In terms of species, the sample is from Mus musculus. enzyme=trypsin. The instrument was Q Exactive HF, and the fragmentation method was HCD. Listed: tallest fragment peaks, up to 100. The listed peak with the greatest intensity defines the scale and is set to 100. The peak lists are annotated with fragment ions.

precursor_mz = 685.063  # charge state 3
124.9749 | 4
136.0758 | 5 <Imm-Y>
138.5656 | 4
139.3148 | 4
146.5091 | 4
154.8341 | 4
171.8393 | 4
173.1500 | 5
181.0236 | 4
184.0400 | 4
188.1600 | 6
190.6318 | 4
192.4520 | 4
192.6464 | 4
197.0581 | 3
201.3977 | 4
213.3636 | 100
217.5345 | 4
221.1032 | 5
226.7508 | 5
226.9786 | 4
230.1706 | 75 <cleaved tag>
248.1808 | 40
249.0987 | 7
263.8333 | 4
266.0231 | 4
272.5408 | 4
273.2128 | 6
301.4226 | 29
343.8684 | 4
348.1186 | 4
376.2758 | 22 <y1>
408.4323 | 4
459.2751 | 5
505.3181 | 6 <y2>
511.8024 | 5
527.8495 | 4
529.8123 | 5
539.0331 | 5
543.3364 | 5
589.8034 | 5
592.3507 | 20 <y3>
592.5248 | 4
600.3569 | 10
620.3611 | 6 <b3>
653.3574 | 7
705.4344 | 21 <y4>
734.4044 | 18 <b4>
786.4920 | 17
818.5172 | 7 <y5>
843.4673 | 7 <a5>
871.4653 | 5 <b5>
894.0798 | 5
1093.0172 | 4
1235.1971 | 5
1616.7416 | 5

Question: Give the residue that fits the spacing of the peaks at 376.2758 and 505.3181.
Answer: Delta = 129.0423; match: glutamate (E) (residue mass 129.0426).

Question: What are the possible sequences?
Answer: (tmt)-VYQNHVQHLISEK(tmt) (0.99)

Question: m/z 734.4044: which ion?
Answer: Identity of m/z 734.4044: b4 - the first 4 residues (VYQN), charge 1+.